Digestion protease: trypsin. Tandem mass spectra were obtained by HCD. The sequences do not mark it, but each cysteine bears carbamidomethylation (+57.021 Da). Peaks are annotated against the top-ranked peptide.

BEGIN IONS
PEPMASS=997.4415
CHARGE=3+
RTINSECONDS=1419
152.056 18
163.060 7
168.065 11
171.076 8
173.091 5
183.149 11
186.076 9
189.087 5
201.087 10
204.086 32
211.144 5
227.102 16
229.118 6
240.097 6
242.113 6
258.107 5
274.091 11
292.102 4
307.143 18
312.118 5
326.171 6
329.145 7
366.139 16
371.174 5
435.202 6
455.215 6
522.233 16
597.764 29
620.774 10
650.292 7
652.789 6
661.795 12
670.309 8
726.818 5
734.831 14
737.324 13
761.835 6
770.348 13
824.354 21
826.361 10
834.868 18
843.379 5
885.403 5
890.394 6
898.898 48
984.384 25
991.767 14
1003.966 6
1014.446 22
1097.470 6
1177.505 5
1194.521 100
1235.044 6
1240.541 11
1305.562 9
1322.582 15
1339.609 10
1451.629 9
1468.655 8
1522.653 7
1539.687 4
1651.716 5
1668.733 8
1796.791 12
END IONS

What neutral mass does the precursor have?
From (m/z − 1.00728) × 3 we get 2989.303 Da.

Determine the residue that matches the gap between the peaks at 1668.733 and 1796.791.
Taking the difference yields 128.058, in agreement with glutamine (Q), residue mass 128.059.

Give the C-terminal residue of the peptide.
Lysine, i.e. K.

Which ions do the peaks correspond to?
y2 +CK at 307.143, y3 +Q at 435.202, y4 +S at 522.233, y5 +Q at 650.292, y6 +S at 737.324, y7 +S at 824.354, y8 +C at 984.384, y9 +L at 1097.470, y10 +P at 1194.521, y10^2 at 597.764, y11 +Q at 1322.582, y11^2 at 661.795, y12 +E at 1451.629, y13 +A at 1522.653, y13^2 at 761.835, y14 +E at 1651.716, y14^2 at 826.361, b2 +ST at 189.087, b9 at 885.403, b10 +E at 1014.446, b12 +PE at 1240.541, b12^2 at 620.774, b13 +V at 1339.609, b13^2 at 670.309, b14 +E at 1468.655, b14^2 at 734.831, b15 +A at 1539.687, b15^2 at 770.348, b16 +E at 1668.733, b16^2 at 834.868, b17 +Q at 1796.791, b17^2 at 898.898, b19^2 +PL at 1003.966, b23^2 at 1235.044, y10-NH3 at 1177.505, y11-NH3 at 1305.562, y11-H2O^2 at 652.789, b2-H2O at 171.076, b3-H2O at 242.113, b17-NH3^2 at 890.394, prec-NH3^3 at 991.767, internal TA at 173.091, internal PL-CO at 183.149, internal EA at 201.087, internal PL at 211.144, internal EP at 227.102, internal EV at 229.118, internal EQ-H2O at 240.097, internal EQ at 258.107, internal PEV at 326.171, internal AEQ at 329.145, internal PLC at 371.174, internal EPEV at 455.215

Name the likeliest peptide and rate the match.
STANGPDKNEPEVEAEQPLCSSQSQCK, 99%

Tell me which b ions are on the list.
b2, b9, b10, b12, b13, b14, b15, b16, b17, b19 and b23.